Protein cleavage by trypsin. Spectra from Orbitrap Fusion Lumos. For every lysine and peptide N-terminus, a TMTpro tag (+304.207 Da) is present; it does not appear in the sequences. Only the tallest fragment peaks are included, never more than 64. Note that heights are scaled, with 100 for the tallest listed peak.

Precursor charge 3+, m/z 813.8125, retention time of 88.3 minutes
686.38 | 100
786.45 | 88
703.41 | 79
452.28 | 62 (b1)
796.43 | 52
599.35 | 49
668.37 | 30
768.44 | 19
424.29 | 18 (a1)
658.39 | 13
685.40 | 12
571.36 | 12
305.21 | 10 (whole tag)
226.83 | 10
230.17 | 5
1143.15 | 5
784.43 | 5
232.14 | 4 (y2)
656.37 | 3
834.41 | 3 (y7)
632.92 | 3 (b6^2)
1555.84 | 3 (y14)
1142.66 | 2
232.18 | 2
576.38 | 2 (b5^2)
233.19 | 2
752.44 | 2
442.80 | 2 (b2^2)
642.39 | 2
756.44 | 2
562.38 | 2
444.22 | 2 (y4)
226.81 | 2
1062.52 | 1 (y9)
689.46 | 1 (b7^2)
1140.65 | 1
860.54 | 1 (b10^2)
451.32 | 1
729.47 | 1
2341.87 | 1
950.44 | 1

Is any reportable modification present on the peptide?
No modification to report.

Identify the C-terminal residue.
Arginine, written R.

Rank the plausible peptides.
- FKPGLILLDNYLPDGR, near certain

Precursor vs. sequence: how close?
Calculated m/z: 813.8134; error: -1.1 ppm.